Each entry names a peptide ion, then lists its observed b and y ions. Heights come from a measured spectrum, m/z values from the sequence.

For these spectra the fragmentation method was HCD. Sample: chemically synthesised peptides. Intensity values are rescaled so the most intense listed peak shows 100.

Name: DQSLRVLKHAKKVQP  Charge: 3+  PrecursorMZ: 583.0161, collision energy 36
116.071 100 y1
244.093 15 b2
244.129 4 y2
404.245 11 y7++
539.312 22 b9++
574.830 18 b10++
600.310 11 b5
638.878 21 b11++
670.425 8 y6
699.378 11 b6
702.925 19 b12++
752.460 28 b13++
807.484 13 y7
812.462 16 b7
816.489 37 b14++
816.507 37 y14++
940.557 41 b8
1077.616 6 b9

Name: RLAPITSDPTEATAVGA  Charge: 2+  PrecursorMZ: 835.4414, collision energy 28
270.192 4 b2
317.182 27 y4
341.230 34 b3
476.267 10 b9++
489.267 3 y6
526.790 11 b10++
551.366 28 b5
591.312 25 b11++
652.414 19 b6
677.354 57 b13++
739.446 14 b7
790.918 28 b16++
816.410 8 y9
854.473 100 b8
1052.573 17 b10
1181.616 29 b11
1353.701 56 b13

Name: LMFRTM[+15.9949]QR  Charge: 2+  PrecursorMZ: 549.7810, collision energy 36
175.119 100 y1
245.132 48 b2
303.178 15 y2
450.213 3 y3
493.239 3 y7++
548.301 17 b4
551.261 22 y4
649.349 10 b5

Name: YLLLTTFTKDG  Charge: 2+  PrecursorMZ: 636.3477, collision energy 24
191.066 8 y2
277.155 100 b2
319.161 12 y3
385.190 1 y7++
390.239 57 b3
420.209 11 y4
441.732 1 y8++
498.274 7 y9++
503.323 13 b4
541.318 2 b9++
554.816 1 y10++
567.277 12 y5
598.832 9 b10++
604.370 6 b5
668.325 23 y6
705.418 1 b6
769.373 59 y7
852.487 1 b7
882.457 43 y8
953.534 2 b8
995.541 64 y9
1081.629 2 b9
1108.625 5 y10

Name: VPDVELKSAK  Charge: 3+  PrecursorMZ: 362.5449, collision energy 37
147.113 66 y1
197.128 7 b2
218.150 28 y2
273.684 5 y5++
305.182 100 y3
312.155 51 b3
387.740 2 y7++
411.224 2 b4
433.277 52 y4
445.253 2 y8++
493.779 1 y9++
546.361 41 y5
675.404 41 y6
774.472 14 y7
889.499 19 y8

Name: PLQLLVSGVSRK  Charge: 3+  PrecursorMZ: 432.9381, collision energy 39
147.113 3 y1
195.627 1 y3++
211.144 16 b2
245.161 2 y4++
273.672 5 y5++
303.214 2 y2
317.188 9 y6++
339.203 100 b3
366.722 1 y7++
390.246 21 y3
452.287 54 b4
489.314 10 y4
546.336 31 y5
565.371 9 b5
633.368 73 y6
664.439 1 b6
732.436 18 y7
845.520 6 y8
958.604 3 y9

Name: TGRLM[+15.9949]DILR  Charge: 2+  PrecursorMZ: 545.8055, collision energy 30
159.076 4 b2
175.119 63 y1
288.203 4 y2
315.178 8 b3
345.666 3 b6++
401.287 100 y3
402.208 3 b7++
516.314 4 y4
663.349 3 y5
690.324 56 b6
776.433 12 y6
803.408 14 b7
916.492 25 b8

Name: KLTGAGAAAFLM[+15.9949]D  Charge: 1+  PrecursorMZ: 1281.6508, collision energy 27
281.080 9 y2
394.164 11 y3
471.293 11 b5
528.314 6 b6
541.233 10 y4
599.351 33 b7
612.270 6 y5
670.388 64 b8
741.425 92 b9
811.365 10 y8
888.494 89 b10
939.424 10 y10
1001.578 100 b11
1040.472 7 y11
1148.613 40 b12
1153.556 6 y12